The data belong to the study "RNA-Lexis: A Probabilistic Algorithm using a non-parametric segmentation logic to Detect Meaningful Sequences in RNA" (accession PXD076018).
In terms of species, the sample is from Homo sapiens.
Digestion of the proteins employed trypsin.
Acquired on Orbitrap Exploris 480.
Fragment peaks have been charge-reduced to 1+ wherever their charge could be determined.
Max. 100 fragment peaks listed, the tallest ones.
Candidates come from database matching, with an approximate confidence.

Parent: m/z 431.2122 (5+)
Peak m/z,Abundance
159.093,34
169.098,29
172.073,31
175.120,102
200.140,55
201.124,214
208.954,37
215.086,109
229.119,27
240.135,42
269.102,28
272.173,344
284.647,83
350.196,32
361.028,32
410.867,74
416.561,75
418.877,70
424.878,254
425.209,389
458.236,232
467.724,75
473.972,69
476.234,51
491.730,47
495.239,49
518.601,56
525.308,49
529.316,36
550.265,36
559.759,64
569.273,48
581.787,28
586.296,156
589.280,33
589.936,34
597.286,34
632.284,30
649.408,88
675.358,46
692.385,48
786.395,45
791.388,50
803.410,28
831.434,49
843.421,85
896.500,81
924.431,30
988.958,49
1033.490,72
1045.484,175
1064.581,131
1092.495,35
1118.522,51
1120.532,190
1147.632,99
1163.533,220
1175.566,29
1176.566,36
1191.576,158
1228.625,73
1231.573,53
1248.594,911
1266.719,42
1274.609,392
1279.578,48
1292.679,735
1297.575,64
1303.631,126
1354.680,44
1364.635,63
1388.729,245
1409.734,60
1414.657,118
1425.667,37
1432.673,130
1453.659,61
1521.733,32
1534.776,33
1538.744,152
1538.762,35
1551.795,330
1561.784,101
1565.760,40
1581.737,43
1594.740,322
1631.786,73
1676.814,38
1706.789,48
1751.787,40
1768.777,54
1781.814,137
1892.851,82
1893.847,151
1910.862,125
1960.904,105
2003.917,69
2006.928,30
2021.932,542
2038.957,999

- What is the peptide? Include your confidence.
  IKEWYEK(+57.02)HGNSHQGEPR
Confidence: 85%

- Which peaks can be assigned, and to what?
  y16 2038.957, y16-NH3 2021.932, b6 2+ 425.209, y2 272.173, y4 458.236, y5 586.296, y15-NH3 1893.847, y14 1781.814, y12 1432.673, y11 1303.631, y15 1910.862, y12-H2O 1414.657, b16-NH3 1960.904, y1 175.120, y5-H2O 2+ 284.647, y15-H2O 1892.851, b9 1228.625, y10 2+ 559.759, y10 1118.522, y5-NH3 569.273, b13-H2O 1676.814, immonium W 159.093, y8 924.431

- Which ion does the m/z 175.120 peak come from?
  m/z 175.120 is labelled y1, which refers to the last residue (R), charge 1+.